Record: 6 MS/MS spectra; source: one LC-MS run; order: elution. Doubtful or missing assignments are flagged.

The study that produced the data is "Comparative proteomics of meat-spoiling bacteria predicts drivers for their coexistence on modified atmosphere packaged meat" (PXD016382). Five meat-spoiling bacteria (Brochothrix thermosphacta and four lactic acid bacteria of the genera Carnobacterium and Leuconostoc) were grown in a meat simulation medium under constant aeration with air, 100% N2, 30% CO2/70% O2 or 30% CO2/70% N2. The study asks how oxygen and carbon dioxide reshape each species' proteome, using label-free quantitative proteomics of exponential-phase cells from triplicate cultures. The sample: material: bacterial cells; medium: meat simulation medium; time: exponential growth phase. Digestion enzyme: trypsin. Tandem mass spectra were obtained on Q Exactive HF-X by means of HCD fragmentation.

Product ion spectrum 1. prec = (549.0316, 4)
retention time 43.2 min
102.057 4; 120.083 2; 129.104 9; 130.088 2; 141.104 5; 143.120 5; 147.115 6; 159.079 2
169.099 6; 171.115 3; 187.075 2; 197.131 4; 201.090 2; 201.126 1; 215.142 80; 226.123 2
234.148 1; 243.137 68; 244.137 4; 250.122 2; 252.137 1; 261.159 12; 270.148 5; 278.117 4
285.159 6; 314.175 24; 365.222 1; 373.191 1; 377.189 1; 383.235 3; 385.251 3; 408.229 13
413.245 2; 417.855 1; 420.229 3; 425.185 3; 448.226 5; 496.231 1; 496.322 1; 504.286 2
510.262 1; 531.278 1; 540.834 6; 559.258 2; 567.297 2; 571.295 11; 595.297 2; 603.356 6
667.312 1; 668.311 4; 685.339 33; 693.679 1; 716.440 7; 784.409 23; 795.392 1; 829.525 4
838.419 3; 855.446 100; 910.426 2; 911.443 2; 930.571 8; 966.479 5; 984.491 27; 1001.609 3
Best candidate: IDAADQLKQDAIDKEDFEK via the M+1 peak
Reliability: 45%
Ions assigned:
102.057 4 = immonium E; 120.083 2 = immonium F; 129.104 9 = y1-H2O; 130.088 2 = y1-NH3; 141.104 5 = unknown; 143.120 5 = unknown; 147.115 6 = y1; 159.079 2 = unknown
169.099 6 = unknown; 171.115 3 = unknown; 187.075 2 = unknown; 197.131 4 = unknown; 201.090 2 = unknown; 201.126 1 = a2; 215.142 80 = unknown; 226.123 2 = unknown
234.148 1 = unknown; 243.137 68 = unknown; 244.137 4 = unknown; 250.122 2 = unknown; 252.137 1 = unknown; 261.159 12 = unknown; 270.148 5 = unknown; 278.117 4 = unknown
285.159 6 = unknown; 314.175 24 = unknown; 365.222 1 = unknown; 373.191 1 = unknown; 377.189 1 = unknown; 383.235 3 = unknown; 385.251 3 = unknown; 408.229 13 = unknown
413.245 2 = unknown; 417.855 1 = unknown; 420.229 3 = unknown; 425.185 3 = unknown; 448.226 5 = unknown; 496.231 1 = unknown; 496.322 1 = unknown; 504.286 2 = unknown
510.262 1 = unknown; 531.278 1 = unknown; 540.834 6 = unknown; 559.258 2 = unknown; 567.297 2 = unknown; 571.295 11 = unknown; 595.297 2 = unknown; 603.356 6 = unknown
667.312 1 = y5; 668.311 4 = y5 13C; 685.339 33 = unknown; 693.679 1 = y18(3+); 716.440 7 = unknown; 784.409 23 = unknown; 795.392 1 = y6; 829.525 4 = unknown
838.419 3 = b8-NH3; 855.446 100 = b8; 910.426 2 = y7; 911.443 2 = y15(2+); 930.571 8 = unknown; 966.479 5 = b9-NH3; 984.491 27 = unknown; 1001.609 3 = unknown

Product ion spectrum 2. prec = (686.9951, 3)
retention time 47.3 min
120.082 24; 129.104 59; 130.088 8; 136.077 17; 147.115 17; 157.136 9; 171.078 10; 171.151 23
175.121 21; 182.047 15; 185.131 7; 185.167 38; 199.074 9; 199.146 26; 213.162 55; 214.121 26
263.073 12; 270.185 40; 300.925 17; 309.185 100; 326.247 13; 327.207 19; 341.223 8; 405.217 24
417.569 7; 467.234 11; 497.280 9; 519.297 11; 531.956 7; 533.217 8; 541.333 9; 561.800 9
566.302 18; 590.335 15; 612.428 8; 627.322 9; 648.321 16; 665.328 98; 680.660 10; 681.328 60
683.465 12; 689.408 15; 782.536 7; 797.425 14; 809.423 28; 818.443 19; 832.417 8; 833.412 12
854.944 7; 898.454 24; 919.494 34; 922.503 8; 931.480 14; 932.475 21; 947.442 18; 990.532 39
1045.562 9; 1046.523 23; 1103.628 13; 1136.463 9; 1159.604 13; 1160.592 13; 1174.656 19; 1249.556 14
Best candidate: DM(ox)SDSRVEEALKDVYER via the M+1 peak
Reliability: 99%
Mods: oxidation on M2 | Share of listed intensity explained: 33%
Ions assigned:
120.082 24 = unknown; 129.104 59 = unknown; 130.088 8 = unknown; 136.077 17 = immonium Y; 147.115 17 = unknown; 157.136 9 = unknown; 171.078 10 = unknown; 171.151 23 = unknown
175.121 21 = y1; 182.047 15 = unknown; 185.131 7 = unknown; 185.167 38 = unknown; 199.074 9 = b2-CH4SO; 199.146 26 = unknown; 213.162 55 = unknown; 214.121 26 = unknown
263.073 12 = b2; 270.185 40 = unknown; 300.925 17 = unknown; 309.185 100 = unknown; 326.247 13 = unknown; 327.207 19 = unknown; 341.223 8 = unknown; 405.217 24 = y6(2+)
417.569 7 = unknown; 467.234 11 = y3; 497.280 9 = y8(2+); 519.297 11 = unknown; 531.956 7 = unknown; 533.217 8 = b9(2+); 541.333 9 = unknown; 561.800 9 = y9(2+)
566.302 18 = y4; 590.335 15 = unknown; 612.428 8 = unknown; 627.322 9 = unknown; 648.321 16 = y16(3+); 665.328 98 = prec-CH4SO(3+); 680.660 10 = prec-H2O(3+); 681.328 60 = y5
683.465 12 = unknown; 689.408 15 = unknown; 782.536 7 = unknown; 797.425 14 = y13(2+); 809.423 28 = y6; 818.443 19 = unknown; 832.417 8 = unknown; 833.412 12 = unknown
854.944 7 = y14(2+); 898.454 24 = y15(2+); 919.494 34 = unknown; 922.503 8 = y7; 931.480 14 = unknown; 932.475 21 = unknown; 947.442 18 = unknown; 990.532 39 = unknown
1045.562 9 = unknown; 1046.523 23 = unknown; 1103.628 13 = unknown; 1136.463 9 = b10; 1159.604 13 = unknown; 1160.592 13 = unknown; 1174.656 19 = unknown; 1249.556 14 = b11

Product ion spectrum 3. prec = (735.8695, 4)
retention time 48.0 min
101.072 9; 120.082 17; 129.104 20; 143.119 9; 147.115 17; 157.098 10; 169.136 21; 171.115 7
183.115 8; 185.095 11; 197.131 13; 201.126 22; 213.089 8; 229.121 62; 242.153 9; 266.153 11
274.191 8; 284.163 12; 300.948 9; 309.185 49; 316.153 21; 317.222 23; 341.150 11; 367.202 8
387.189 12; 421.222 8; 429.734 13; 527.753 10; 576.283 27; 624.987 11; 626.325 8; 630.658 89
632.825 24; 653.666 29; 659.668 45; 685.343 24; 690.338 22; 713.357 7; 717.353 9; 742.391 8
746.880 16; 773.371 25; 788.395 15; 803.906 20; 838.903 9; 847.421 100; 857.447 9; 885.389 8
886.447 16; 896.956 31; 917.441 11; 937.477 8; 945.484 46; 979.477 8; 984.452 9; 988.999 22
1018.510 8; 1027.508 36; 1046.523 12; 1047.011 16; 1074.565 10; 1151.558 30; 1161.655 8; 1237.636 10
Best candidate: MKQEQQIPDQTEFVYGHYASVEALK via the M+1 peak
Reliability: 90%
Mods: none | Share of listed intensity explained: 17% | Species: Leuconostoc gelidum
Ions assigned:
101.072 9 = immonium Q; 120.082 17 = immonium F; 129.104 20 = y1-H2O; 143.119 9 = unknown; 147.115 17 = y1; 157.098 10 = unknown; 169.136 21 = unknown; 171.115 7 = unknown
183.115 8 = unknown; 185.095 11 = unknown; 197.131 13 = unknown; 201.126 22 = unknown; 213.089 8 = unknown; 229.121 62 = unknown; 242.153 9 = unknown; 266.153 11 = unknown
274.191 8 = unknown; 284.163 12 = unknown; 300.948 9 = unknown; 309.185 49 = unknown; 316.153 21 = unknown; 317.222 23 = unknown; 341.150 11 = unknown; 367.202 8 = unknown
387.189 12 = b6(2+); 421.222 8 = unknown; 429.734 13 = unknown; 527.753 10 = unknown; 576.283 27 = unknown; 624.987 11 = unknown; 626.325 8 = unknown; 630.658 89 = unknown
632.825 24 = unknown; 653.666 29 = unknown; 659.668 45 = unknown; 685.343 24 = y18(3+); 690.338 22 = unknown; 713.357 7 = unknown; 717.353 9 = unknown; 742.391 8 = y13(2+)
746.880 16 = unknown; 773.371 25 = b6; 788.395 15 = unknown; 803.906 20 = unknown; 838.903 9 = unknown; 847.421 100 = unknown; 857.447 9 = unknown; 885.389 8 = unknown
886.447 16 = b7; 896.956 31 = unknown; 917.441 11 = unknown; 937.477 8 = unknown; 945.484 46 = unknown; 979.477 8 = unknown; 984.452 9 = unknown; 988.999 22 = unknown
1018.510 8 = y18-H2O(2+); 1027.508 36 = y18(2+); 1046.523 12 = unknown; 1047.011 16 = unknown; 1074.565 10 = y10; 1151.558 30 = unknown; 1161.655 8 = unknown; 1237.636 10 = y11

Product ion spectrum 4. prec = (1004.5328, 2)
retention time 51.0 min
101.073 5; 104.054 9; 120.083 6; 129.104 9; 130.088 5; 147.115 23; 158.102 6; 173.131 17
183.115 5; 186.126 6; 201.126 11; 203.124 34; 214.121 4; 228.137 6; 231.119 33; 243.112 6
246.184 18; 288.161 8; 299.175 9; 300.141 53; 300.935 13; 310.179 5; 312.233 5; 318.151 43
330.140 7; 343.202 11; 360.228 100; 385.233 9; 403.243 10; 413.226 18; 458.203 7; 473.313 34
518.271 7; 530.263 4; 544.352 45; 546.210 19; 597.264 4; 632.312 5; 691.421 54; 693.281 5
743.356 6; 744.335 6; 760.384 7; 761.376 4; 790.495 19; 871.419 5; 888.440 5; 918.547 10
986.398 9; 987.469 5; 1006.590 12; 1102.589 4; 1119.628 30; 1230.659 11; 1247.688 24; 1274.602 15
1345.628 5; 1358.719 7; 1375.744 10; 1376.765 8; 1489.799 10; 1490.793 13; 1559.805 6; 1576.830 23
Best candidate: MVSISNQQNSQVFAINVK via the M+1 peak
Reliability: 99%
Mods: none | Share of listed intensity explained: 81%
Ions assigned:
101.073 5 = immonium Q; 104.054 9 = immonium M; 120.083 6 = immonium F; 129.104 9 = y1-H2O; 130.088 5 = y1-NH3; 147.115 23 = y1; 158.102 6 = unknown; 173.131 17 = internal-SI-CO
183.115 5 = internal-SI-H2O; 186.126 6 = internal-NV-CO; 201.126 11 = internal-SI; 203.124 34 = a2; 214.121 4 = internal-NV; 228.137 6 = internal-QV; 231.119 33 = b2; 243.112 6 = internal-NQ
246.184 18 = y2; 288.161 8 = internal-SIS; 299.175 9 = internal-AIN; 300.141 53 = b3-H2O; 300.935 13 = unknown; 310.179 5 = unknown; 312.233 5 = unknown; 318.151 43 = b3
330.140 7 = unknown; 343.202 11 = y3-NH3; 360.228 100 = y3; 385.233 9 = unknown; 403.243 10 = unknown; 413.226 18 = b4-H2O; 458.203 7 = internal-SNQQ; 473.313 34 = y4
518.271 7 = b5; 530.263 4 = unknown; 544.352 45 = y5; 546.210 19 = unknown; 597.264 4 = unknown; 632.312 5 = b6; 691.421 54 = y6; 693.281 5 = unknown
743.356 6 = unknown; 744.335 6 = unknown; 760.384 7 = unknown; 761.376 4 = unknown; 790.495 19 = y7; 871.419 5 = unknown; 888.440 5 = b8; 918.547 10 = y8
986.398 9 = unknown; 987.469 5 = unknown; 1006.590 12 = unknown; 1102.589 4 = unknown; 1119.628 30 = y10; 1230.659 11 = y11-NH3; 1247.688 24 = y11; 1274.602 15 = unknown
1345.628 5 = unknown; 1358.719 7 = y12-NH3; 1375.744 10 = y12; 1376.765 8 = unknown; 1489.799 10 = y13; 1490.793 13 = y13 13C; 1559.805 6 = y14-NH3; 1576.830 23 = y14

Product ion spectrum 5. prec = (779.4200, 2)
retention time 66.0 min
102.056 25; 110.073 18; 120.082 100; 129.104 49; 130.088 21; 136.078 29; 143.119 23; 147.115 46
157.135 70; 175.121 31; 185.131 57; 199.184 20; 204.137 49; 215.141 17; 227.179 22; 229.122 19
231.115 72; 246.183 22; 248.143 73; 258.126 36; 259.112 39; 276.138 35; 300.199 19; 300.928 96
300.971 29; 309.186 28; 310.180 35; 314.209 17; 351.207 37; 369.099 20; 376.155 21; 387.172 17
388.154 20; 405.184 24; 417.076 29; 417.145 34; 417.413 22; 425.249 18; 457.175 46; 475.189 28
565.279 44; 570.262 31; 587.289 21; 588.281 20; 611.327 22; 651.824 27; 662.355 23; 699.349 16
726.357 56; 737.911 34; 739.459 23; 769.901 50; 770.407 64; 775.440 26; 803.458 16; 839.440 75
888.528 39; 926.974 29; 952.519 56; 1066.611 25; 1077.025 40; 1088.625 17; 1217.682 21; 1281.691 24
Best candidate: QFESLLIDM(ox)IFGK via the M+1 peak
Reliability: 99%
Mods: oxidation on M9 | Share of listed intensity explained: 53%
Ions assigned:
102.056 25 = immonium E; 110.073 18 = unknown; 120.082 100 = immonium F; 129.104 49 = y1-H2O; 130.088 21 = y1-NH3; 136.078 29 = unknown; 143.119 23 = unknown; 147.115 46 = y1
157.135 70 = unknown; 175.121 31 = unknown; 185.131 57 = unknown; 199.184 20 = internal-LL-CO; 204.137 49 = y2; 215.141 17 = unknown; 227.179 22 = internal-LL; 229.122 19 = internal-ID
231.115 72 = unknown; 246.183 22 = unknown; 248.143 73 = a2; 258.126 36 = b2-H2O; 259.112 39 = b2-NH3; 276.138 35 = b2; 300.199 19 = unknown; 300.928 96 = unknown
300.971 29 = unknown; 309.186 28 = unknown; 310.180 35 = unknown; 314.209 17 = internal-SLL; 351.207 37 = y3; 369.099 20 = unknown; 376.155 21 = internal-IDM(ox); 387.172 17 = b3-H2O
388.154 20 = b3-NH3; 405.184 24 = b3; 417.076 29 = unknown; 417.145 34 = unknown; 417.413 22 = unknown; 425.249 18 = unknown; 457.175 46 = unknown; 475.189 28 = b4-NH3
565.279 44 = unknown; 570.262 31 = unknown; 587.289 21 = b5-H2O; 588.281 20 = b5-NH3; 611.327 22 = y5; 651.824 27 = unknown; 662.355 23 = y6-CH4SO; 699.349 16 = unknown
726.357 56 = y6; 737.911 34 = unknown; 739.459 23 = unknown; 769.901 50 = prec-H2O(2+); 770.407 64 = prec-NH3(2+); 775.440 26 = y7-CH4SO; 803.458 16 = unknown; 839.440 75 = y7
888.528 39 = y8-CH4SO; 926.974 29 = unknown; 952.519 56 = y8; 1066.611 25 = unknown; 1077.025 40 = unknown; 1088.625 17 = unknown; 1217.682 21 = unknown; 1281.691 24 = y11

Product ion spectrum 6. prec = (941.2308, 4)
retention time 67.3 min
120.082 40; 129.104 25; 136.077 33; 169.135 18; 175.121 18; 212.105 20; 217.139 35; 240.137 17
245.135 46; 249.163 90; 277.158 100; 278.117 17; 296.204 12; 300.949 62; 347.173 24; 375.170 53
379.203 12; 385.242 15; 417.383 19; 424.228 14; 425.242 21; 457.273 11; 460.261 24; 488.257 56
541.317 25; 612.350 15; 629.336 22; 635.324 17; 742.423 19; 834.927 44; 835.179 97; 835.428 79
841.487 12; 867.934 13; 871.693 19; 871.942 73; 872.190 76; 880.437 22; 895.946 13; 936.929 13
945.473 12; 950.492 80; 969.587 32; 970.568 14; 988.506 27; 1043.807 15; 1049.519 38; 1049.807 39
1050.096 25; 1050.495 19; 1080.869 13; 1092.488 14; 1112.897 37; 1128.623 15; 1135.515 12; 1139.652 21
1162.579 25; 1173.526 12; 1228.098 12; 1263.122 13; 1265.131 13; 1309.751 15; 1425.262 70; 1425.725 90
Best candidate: YIFPGGYIPN(deam)IAENIGHIMNSSMQIDDVEPLRR via the M+1 peak
Reliability: 45%
Alternative assignments: YIFPGGYIPNIAEN(deam)IGHIMNSSMQIDDVEPLRR via the M+1 peak [35%]; YIFPGGYIPNIAENIGHIMNSSMQIDDVEPLRR via the M+2 peak [5%]
Either deamidation, or the instrument picked a heavier isotope.
Species: Leuconostoc gelidum
Ions assigned (first sequence):
120.082 40 = immonium F; 129.104 25 = unknown; 136.077 33 = immonium Y; 169.135 18 = unknown; 175.121 18 = y1; 212.105 20 = internal-PGG; 217.139 35 = unknown; 240.137 17 = unknown
245.135 46 = unknown; 249.163 90 = a2; 277.158 100 = b2; 278.117 17 = internal-GGY; 296.204 12 = unknown; 300.949 62 = unknown; 347.173 24 = unknown; 375.170 53 = internal-PGGY
379.203 12 = unknown; 385.242 15 = y6(2+); 417.383 19 = unknown; 424.228 14 = b3; 425.242 21 = unknown; 457.273 11 = unknown; 460.261 24 = unknown; 488.257 56 = internal-PGGYI
541.317 25 = unknown; 612.350 15 = unknown; 629.336 22 = unknown; 635.324 17 = b6; 742.423 19 = unknown; 834.927 44 = unknown; 835.179 97 = unknown; 835.428 79 = unknown
841.487 12 = unknown; 867.934 13 = unknown; 871.693 19 = unknown; 871.942 73 = y31(4+); 872.190 76 = y31(4+) 13C; 880.437 22 = unknown; 895.946 13 = y15(2+); 936.929 13 = unknown
945.473 12 = unknown; 950.492 80 = unknown; 969.587 32 = unknown; 970.568 14 = unknown; 988.506 27 = y26(3+); 1043.807 15 = unknown; 1049.519 38 = y18(2+); 1049.807 39 = unknown
1050.096 25 = unknown; 1050.495 19 = unknown; 1080.869 13 = y29(3+); 1092.488 14 = unknown; 1112.897 37 = unknown; 1128.623 15 = unknown; 1135.515 12 = unknown; 1139.652 21 = unknown
1162.579 25 = unknown; 1173.526 12 = unknown; 1228.098 12 = unknown; 1263.122 13 = y22(2+); 1265.131 13 = unknown; 1309.751 15 = unknown; 1425.262 70 = unknown; 1425.725 90 = y25(2+)